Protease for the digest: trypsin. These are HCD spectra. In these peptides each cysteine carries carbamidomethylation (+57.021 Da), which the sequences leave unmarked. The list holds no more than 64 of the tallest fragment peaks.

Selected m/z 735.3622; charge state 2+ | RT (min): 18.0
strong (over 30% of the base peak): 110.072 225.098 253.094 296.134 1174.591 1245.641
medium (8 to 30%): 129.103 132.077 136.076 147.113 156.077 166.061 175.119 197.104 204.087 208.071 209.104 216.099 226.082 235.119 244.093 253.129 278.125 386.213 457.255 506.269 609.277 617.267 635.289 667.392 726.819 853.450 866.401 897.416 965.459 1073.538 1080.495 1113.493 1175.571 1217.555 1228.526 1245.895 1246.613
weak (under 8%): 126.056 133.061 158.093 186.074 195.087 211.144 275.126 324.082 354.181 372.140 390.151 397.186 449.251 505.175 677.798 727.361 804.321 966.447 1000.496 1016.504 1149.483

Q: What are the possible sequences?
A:
1. SHATGYGEPLAPNR (prob. 99%)

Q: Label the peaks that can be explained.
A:
mz,ion
110.072,Imm-H
136.076,Imm-Y
158.093,y1-NH3+
175.119,y1+
197.104,a2+
209.104,internal-HA
211.144,internal-PL
225.098,b2+
278.125,b3-H2O+
296.134,b3+
386.213,y3+
397.186,b4+
457.255,y4+
617.267,b6+
667.392,y6+
853.450,y8+
1016.504,y9+
1073.538,y10+
1174.591,y11+
1245.641,y12+